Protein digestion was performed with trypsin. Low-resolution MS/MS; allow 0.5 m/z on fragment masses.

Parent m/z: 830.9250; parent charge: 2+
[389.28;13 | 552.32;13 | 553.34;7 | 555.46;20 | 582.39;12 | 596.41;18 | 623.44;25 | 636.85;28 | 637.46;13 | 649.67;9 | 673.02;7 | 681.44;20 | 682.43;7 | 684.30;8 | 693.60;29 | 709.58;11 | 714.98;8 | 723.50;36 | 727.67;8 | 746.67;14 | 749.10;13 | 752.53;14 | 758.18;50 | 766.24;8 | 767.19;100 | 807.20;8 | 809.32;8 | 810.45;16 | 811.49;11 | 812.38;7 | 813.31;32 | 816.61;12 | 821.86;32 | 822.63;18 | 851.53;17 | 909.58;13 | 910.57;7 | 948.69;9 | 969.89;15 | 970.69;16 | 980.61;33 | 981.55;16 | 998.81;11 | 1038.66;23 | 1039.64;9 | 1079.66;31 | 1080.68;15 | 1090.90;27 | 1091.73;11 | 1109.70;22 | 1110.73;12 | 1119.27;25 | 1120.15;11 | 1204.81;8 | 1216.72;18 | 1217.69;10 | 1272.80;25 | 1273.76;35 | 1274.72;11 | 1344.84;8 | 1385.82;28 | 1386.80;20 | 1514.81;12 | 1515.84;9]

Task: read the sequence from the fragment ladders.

A neutral mass of 1659.835 Da follows from the precursor at m/z 830.9250 with charge 2+.

y ladder, starting at 19.018 for water plus a proton, read from the C-terminus:
y? 389.28: +370.26 = a gap, not read here
y? 552.32: +163.04 = Y
y? 623.44: +71.12 = A
y? 752.53: +129.09 = E
y? 851.53: +99.00 = V
y? 980.61: +129.08 = E
y? 1079.66: +99.05 = V
y? 1216.72: +137.06 = H
y? 1273.76: +57.04 = G
y? 1344.84: +71.08 = A
From the last y ion to the intact peptide (MH+): 316.00 = a gap, perhaps C(+57.02) + R

b series | from N-terminus | start H+ (1.007):
b? 582.39: +581.38 = a gap, not read here
b? 681.44: +99.05 = V
b? 810.45: +129.01 = E
b? 909.58: +99.13 = V
b? 1038.66: +129.08 = E
b? 1109.70: +71.04 = A
b? 1272.80: +163.10 = Y
b? 1385.82: +113.02 = L/I
b? 1514.81: +128.99 = E
Remaining mass between the last b ion and MH+ - H2O: 128.02 = K/Q

These singly charged ions give only part of the sequence: {316.00}AGHVEVEAYLE(K/Q). I and L are not distinguished.

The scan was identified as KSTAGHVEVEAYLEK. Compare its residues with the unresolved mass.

316.00 = KST (calculated 316.175)
Its calculated mass is 1659.847 Da, and the precursor gives 1659.835.

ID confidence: 0.99
Assigned peaks: 767.19 y14++, 758.18 b14++ or y14-H2O++, 723.50 y13++, 1273.76 y11, 980.61 y8, 821.86 parent-H2O++, 1079.66 y9, 693.60 b13++, 1385.82 b13, 1272.80 b12, 623.44 y5, 1038.66 b10, 1109.70 b11, 555.46 b11++, 681.44 b7, 1386.80 b13 iso1, 1216.72 y10, 851.53 y7, 810.45 b8, 981.55 y8 iso1, 1080.68 y9 iso1, 752.53 y6, 389.28 y3, 909.58 b9, 552.32 y4, 582.39 b6, 1514.81 b14, 1110.73 b11 iso1, 1274.72 y11 iso1, 1217.69 y10 iso1, 1039.64 b10 iso1, 1344.84 y12, 682.43 b7 iso1, 910.57 b9 iso1, 673.02 y12++